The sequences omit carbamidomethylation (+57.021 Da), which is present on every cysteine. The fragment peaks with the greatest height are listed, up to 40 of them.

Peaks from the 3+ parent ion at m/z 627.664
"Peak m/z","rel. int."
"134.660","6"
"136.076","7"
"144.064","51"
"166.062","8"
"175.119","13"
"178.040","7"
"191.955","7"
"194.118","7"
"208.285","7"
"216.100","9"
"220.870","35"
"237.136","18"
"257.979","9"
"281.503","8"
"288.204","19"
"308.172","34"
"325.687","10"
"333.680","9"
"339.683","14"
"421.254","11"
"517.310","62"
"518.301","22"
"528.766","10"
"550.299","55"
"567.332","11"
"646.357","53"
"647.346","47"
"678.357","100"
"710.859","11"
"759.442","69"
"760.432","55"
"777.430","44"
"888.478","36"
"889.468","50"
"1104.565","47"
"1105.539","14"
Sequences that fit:
* VHALEQVSQ(deam)ELETQLR | 75%
* VHALEQVSQELETQ(deam)LR | 15%
Localization is not certain.
Protein: Phakinin (BFSP2, Q13515)
Marked peaks for the leading candidate: y1 (175.119), b2 (237.136), y2 (288.204), b3 (308.172), b6²⁺ (339.683), b4 (421.254), y4 (517.310), b5 (550.299), y5 (646.357), b6 (678.357), y6 (759.442), b7 (777.430), y7 (888.478), y9 (1104.565)

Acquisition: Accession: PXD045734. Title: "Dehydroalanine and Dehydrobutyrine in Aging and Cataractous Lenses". Material from Homo sapiens was analysed. Experimental condition: material: lens fiber cells; extract: urea-insoluble fraction. Enzymatic digestion was performed using trypsin. MS instrument: Q Exactive | fragmentation: HCD.